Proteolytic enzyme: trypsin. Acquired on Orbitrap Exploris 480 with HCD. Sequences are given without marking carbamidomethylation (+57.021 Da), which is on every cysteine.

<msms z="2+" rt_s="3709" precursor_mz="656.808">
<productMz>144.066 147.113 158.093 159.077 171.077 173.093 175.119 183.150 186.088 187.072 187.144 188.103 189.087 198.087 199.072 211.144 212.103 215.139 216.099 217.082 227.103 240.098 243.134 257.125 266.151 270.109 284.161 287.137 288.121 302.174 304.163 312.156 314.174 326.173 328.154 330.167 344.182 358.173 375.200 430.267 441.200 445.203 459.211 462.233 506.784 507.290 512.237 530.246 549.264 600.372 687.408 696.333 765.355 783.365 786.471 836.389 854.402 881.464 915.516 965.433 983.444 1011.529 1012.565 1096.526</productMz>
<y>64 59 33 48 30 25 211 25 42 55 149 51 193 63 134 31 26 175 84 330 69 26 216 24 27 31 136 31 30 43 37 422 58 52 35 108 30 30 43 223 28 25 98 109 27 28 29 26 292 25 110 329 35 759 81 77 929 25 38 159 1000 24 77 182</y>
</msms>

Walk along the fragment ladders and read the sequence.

The precursor sits at m/z 656.808 with charge 2+, so the neutral mass is 1311.601 Da.

Take water plus a proton (19.018) as the start and read the y series from the C-terminus:
y1 175.119: +156.101 = R
y2 304.163: +129.044 = E
y3 375.200: +71.037 = A
y4 462.233: +87.033 = S
y5 549.264: +87.031 = S
y6 696.333: +147.069 = F
y7 783.365: +87.032 = S
y8 854.402: +71.037 = A
y9 983.444: +129.042 = E
y10 1096.526: +113.082 = L/I
What is left from the last y ion to MH+: 216.08 = maybe D + T, or E + S; order not shown

Take a proton (1.007) as the start and read the b series from the N-terminus:
b2 217.082: +216.075 = maybe D + T, or E + S; order not shown
b3 330.167: +113.085 = L/I
b4 459.211: +129.044 = E
b5 530.246: +71.035 = A

Result: [gap 216.075]LEASFSSAER, incomplete where a mass is shown. Mass does not tell L from I, so L stands for either.

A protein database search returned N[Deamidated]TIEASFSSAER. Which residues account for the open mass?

Gap 216.075 -> N[Deamidated]T (216.075)
The whole peptide comes to 1311.594 Da, against 1311.601 measured.

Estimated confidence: almost certain, 99%
Ions assigned: 158.093 y1-17, 159.077 internal-AS, 175.119 y1, 187.144 internal-TI-28, 189.087 a2, 199.072 b2-18, 215.139 internal-TI, 217.082 b2, 243.134 internal-IE, 270.109 internal-EAS-18, 287.137 y2-17, 288.121 internal-EAS, 302.174 a3, 304.163 y2, 312.156 b3-18, 314.174 internal-IEA, 326.173 internal-TIE-18, 330.167 b3, 344.182 internal-TIE, 358.173 y3-17, 375.200 y3, 441.200 b4-18, 445.203 y4-17, 459.211 b4, 462.233 y4, 512.237 b5-18, 530.246 b5, 549.264 y5, 696.333 y6, 765.355 y7-18, 783.365 y7, 836.389 y8-18, 854.402 y8, 965.433 y9-18, 983.444 y9, 1096.526 y10